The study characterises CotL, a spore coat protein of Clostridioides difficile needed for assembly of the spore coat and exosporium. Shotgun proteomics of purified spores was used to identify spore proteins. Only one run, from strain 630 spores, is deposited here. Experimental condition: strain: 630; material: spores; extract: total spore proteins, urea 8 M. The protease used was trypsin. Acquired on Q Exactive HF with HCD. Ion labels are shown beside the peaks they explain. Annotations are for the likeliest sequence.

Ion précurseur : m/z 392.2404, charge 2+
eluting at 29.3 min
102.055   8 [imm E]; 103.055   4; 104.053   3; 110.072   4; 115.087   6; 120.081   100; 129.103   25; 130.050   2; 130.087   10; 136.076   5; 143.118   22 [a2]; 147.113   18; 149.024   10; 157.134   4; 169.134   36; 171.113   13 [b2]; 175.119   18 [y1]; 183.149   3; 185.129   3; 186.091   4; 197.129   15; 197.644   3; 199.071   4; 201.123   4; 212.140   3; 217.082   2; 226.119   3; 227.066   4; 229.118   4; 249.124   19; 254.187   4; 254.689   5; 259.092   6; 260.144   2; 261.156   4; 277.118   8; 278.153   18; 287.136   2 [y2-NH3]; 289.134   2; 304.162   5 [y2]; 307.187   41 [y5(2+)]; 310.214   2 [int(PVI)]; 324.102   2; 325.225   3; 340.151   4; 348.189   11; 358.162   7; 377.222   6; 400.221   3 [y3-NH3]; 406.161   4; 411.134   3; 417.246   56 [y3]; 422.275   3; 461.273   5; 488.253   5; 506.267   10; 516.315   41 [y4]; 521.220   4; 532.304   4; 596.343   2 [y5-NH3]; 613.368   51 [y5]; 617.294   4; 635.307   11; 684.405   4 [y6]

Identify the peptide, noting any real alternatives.
VAPVIER
Confidence in the match: 0.99

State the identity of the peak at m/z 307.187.
m/z 307.187 is identified as y5(2+), representing the last 5 residues (PVIER), charge 2+.